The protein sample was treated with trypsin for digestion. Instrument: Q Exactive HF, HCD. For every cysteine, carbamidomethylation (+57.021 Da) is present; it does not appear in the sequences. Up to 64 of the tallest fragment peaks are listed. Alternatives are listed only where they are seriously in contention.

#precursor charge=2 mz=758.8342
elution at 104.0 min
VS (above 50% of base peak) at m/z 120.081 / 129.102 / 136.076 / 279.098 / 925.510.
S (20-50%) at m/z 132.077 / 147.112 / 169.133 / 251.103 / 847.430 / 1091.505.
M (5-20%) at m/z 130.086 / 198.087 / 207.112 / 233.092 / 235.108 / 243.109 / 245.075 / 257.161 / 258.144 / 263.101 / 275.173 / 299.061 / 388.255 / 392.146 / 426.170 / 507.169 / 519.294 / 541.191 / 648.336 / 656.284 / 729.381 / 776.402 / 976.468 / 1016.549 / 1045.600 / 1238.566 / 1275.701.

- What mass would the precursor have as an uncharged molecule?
  M = (m/z − 1.00728) × 2 = 1515.654 Da.

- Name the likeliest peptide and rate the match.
  YDFDEAQEMLQK (confidence 0.99)

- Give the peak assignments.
  147.112  y1
275.173  y2
388.255  y3
519.294  y4
648.336  y5
776.402  y6
847.430  y7
976.468  y8
1091.505  y9
1238.566  y10
279.098  b2
426.170  b3
541.191  b4
129.102  y1-H2O
130.086  y1-NH3
257.161  y2-H2O
258.144  y2-NH3
251.103  a2
235.108  internal-DF-CO
245.075  internal-DE
263.101  internal-DF
392.146  internal-FDE
507.169  internal-DFDE
120.081  F immonium
136.076  Y immonium

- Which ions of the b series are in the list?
  b2, b3 and b4.

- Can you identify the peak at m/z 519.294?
  It is y4 at m/z 519.294: the last 4 residues (MLQK), charge 1+.

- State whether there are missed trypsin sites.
  No.

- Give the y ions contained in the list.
  y1, y2, y3, y4, y5, y6, y7, y8, y9 and y10.